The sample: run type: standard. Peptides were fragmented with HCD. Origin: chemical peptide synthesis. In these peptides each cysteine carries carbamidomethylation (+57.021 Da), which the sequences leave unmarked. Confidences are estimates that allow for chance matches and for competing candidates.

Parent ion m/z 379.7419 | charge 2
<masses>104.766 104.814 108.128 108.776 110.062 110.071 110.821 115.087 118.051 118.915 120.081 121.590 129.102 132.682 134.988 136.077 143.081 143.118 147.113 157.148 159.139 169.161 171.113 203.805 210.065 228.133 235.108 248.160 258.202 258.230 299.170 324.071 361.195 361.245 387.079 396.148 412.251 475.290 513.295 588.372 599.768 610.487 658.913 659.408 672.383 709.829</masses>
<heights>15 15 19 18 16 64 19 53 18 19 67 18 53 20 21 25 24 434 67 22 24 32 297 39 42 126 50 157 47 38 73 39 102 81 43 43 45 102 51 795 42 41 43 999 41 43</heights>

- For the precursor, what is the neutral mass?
  757.469 Da. Working: subtract the proton mass 1.00728 from the m/z, then multiply by 2.

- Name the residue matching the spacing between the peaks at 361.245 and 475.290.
  Gap: 114.045 | Match: asparagine (N) | Residue mass: 114.043

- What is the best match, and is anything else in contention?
  VALNLTK (prob. 99%)

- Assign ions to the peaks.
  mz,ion
129.102,y(1)-H2O
143.118,a(2)
147.113,y(1)
171.113,b(2)
228.133,internal-LN
248.160,y(2)
299.170,internal-ALN
361.245,y(3)
475.290,y(4)
588.372,y(5)
659.408,y(6)

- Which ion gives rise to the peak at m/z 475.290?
  The peak at m/z 475.290 is the ion y(4), which here means the last 4 residues (NLTK), charge 1+.

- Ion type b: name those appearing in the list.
  b2.

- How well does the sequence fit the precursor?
  Since the calculated m/z is 379.7422, the error works out to -0.7 ppm.